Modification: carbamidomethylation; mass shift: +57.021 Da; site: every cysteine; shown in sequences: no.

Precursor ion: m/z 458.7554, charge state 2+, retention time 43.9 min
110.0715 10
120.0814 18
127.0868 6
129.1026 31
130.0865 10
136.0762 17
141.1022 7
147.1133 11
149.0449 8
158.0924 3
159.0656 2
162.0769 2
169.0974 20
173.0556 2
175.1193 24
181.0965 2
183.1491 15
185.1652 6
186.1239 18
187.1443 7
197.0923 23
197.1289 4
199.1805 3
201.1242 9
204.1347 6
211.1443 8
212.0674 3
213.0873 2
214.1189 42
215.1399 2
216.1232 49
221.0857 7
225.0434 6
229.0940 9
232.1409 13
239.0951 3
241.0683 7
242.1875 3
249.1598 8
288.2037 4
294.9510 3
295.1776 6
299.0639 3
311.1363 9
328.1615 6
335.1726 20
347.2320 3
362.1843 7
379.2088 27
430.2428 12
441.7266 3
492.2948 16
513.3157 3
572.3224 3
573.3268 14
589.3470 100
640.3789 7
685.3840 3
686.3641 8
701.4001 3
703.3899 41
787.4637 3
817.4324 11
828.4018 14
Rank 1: VNNPIFGR, probability 99%
Modifications: none
Molecular formula: C41H65N13O11
Calculated monoisotopic mass: 915.4926 Da
Error: +3.9 ppm
Matched intensity: 54%
Protein match: Calpain-6 (CAPN6, Q9Y6Q1)
Position in protein: 343-350
Measured neutral mass: 915.496 Da
Ion assignments: 175.1193 [y1], 232.1409 [y2], 379.2088 [y3], 492.2948 [y4], 589.3470 [y5], 295.1776 [y5^2], 703.3899 [y6], 817.4324 [y7], 214.1189 [b2], 328.1615 [b3], 158.0924 [y1-17], 362.1843 [y3-17], 572.3224 [y5-17], 686.3641 [y6-17], 197.0923 [b2-17], 311.1363 [b3-17], 186.1239 [a2], 183.1491 [PI-28 internal], 211.1443 [PI internal], 229.0940 [NN internal], 120.0814 [imm. F]

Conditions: Source species: Homo sapiens. The technique used to fragment the peptides was HCD.